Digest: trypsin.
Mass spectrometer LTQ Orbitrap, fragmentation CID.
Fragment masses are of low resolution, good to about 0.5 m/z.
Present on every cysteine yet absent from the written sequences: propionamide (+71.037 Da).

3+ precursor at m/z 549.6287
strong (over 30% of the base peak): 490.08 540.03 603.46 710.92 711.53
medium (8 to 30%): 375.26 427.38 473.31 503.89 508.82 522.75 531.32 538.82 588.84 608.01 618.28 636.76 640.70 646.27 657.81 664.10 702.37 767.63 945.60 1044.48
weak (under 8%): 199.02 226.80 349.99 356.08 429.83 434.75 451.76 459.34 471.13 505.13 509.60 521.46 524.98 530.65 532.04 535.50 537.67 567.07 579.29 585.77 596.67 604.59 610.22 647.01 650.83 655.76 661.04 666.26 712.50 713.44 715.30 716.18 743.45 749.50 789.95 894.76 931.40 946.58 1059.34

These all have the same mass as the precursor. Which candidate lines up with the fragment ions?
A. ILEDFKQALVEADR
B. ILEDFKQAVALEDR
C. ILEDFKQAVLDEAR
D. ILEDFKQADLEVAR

C, sequence ILEDFKQAVLDEAR. How many b and y ions match? 13 for A, 15 for B, 18 for C and 12 for D.

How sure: confident
Interpreted peaks:
  375.26 y3
  490.08 y4
  603.46 y5
  702.37 y6
  588.84 y10^2+
  646.27 y11^2+
  710.92 y12^2+
  767.63 y13^2+
  356.08 b3
  471.13 b4
  618.28 b5
  945.60 b8
  473.31 b8^2+
  1044.48 b9
  522.75 b9^2+
  579.29 b10^2+
  636.76 b11^2+
  604.59 y5 13C
  946.58 b8 13C